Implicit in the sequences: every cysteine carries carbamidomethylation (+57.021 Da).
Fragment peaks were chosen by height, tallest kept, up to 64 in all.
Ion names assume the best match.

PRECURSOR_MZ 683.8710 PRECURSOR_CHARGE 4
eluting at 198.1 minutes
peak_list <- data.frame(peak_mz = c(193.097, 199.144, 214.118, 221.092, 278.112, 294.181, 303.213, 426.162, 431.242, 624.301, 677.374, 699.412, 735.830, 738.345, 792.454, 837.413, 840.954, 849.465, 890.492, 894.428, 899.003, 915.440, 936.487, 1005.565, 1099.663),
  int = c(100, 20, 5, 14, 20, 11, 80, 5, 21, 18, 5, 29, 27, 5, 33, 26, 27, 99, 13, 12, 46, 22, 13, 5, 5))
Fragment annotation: y2 303.213 | y9 1099.663 | y12 2+ 699.412 | y14 2+ 792.454 | y15 2+ 849.465 | y16 2+ 899.003 | y18 2+ 1005.565 | b2 199.144 | b5 624.301 | b7 837.413 | b8 936.487 | y15-NH3 2+ 840.954 | y16-NH3 2+ 890.492 | internal VN 214.118 | internal YDF 426.162
Best match: VVYDFVNVVNGEANLQQALIKDKR
Confidence in the match: 90%
PTMs: none
Chemical formula: C122H198N34O37
Matched intensity: 64%
From protein: Septum site-determining protein MinD (minD, Q88M42)
Residues: 56-79
Taxon: Pseudomonas putida
Measured neutral mass: 2731.455 Da

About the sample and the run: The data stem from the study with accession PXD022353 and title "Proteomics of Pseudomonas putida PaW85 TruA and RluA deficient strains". organism=Pseudomonas putida KT2440. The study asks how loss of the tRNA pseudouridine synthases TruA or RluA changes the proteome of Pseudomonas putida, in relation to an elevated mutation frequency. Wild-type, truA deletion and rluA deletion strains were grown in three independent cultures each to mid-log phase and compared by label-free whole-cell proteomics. Sample details: strain: PaW85 (KT2440 isogenic); material: whole cells; genotype: truA deletion; medium: M9 glucose + casamino acids; time: mid-log phase. Proteolysis was carried out with trypsin. Tandem mass spectra were obtained on LTQ Orbitrap XL.